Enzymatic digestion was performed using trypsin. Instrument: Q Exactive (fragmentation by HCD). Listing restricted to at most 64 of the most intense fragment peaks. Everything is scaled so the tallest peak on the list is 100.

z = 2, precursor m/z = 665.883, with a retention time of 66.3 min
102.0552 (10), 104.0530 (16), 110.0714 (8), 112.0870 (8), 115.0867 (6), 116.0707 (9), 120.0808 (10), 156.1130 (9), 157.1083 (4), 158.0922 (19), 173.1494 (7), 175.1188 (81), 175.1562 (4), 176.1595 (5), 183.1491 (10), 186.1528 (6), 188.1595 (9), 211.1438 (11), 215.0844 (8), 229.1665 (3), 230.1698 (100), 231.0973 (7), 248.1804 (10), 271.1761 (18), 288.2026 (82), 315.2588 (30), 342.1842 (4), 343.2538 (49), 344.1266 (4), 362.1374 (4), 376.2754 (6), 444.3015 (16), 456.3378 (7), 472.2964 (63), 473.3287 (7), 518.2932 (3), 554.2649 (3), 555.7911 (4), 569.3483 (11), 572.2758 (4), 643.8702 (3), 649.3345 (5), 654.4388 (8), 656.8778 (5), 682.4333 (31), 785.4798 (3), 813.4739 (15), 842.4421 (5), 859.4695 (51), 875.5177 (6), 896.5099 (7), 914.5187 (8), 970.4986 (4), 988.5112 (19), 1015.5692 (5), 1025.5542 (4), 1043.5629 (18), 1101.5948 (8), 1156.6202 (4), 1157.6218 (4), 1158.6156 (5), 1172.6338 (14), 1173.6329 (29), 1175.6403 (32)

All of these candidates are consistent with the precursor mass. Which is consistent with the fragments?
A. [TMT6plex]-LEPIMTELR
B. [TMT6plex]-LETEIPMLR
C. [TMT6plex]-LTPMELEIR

[TMT6plex]-LEPIMTELR, labeled A. Matched b and y ions per candidate: 13 for A, 7 for B and 7 for C.

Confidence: 0.99
Assignments:
230.1698	cleaved tag
288.2026	y(2)
175.1188	y(1)
472.2964	b(2)
859.4695	y(7)
343.2538	b(1)
682.4333	b(4)
315.2588	a(1)
988.5112	y(8)
158.0922	y(1)-NH3
1043.5629	b(7)
271.1761	y(2)-NH3
444.3015	a(2)
104.0530	immonium M
813.4739	b(5)
569.3483	b(3)
211.1438	internal PI
183.1491	internal PI-CO
102.0552	immonium E
654.4388	a(4)
112.0870	immonium R-NH3
914.5187	b(6)
896.5099	b(6)-H2O
231.0973	internal TE
842.4421	y(7)-NH3
656.8778	precursor-H2O^2+
649.3345	y(5)
1015.5692	a(7)
1025.5542	b(7)-H2O
572.2758	internal PIMTE
342.1842	internal PIM
344.1266	internal MTE-H2O
362.1374	internal MTE
970.4986	y(8)-H2O
157.1083	y(1)-H2O
785.4798	a(5)
518.2932	y(4)